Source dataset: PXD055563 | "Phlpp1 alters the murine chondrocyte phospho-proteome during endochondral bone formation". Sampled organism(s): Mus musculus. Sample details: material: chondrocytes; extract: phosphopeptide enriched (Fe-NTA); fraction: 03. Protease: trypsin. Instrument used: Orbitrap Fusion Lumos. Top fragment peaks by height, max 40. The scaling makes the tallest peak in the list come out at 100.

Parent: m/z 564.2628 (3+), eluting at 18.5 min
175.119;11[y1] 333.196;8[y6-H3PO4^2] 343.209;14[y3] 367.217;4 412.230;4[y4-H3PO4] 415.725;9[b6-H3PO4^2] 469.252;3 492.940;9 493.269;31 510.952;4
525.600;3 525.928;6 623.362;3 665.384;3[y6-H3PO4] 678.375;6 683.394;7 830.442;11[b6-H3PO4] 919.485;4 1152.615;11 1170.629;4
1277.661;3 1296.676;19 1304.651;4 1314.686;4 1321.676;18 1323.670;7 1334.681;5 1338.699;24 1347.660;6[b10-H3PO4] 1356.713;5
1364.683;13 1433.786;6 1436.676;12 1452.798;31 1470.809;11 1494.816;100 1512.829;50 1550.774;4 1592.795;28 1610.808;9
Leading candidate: (+304.21)-RDGGAS(+79.97)PRS(+79.97)PAR
Conf.: 90%
Chemical formula: C56[13C]7H110N22[15N]2O26P2; Precursor mass error: -0.5 ppm; Share of listed intensity explained: 13%; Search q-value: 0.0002; Protein: Histone RNA hairpin-binding protein (Slbp, P97440); Neutral mass: 1689.767 Da; Order taken from the database: R1-S9, P10-A11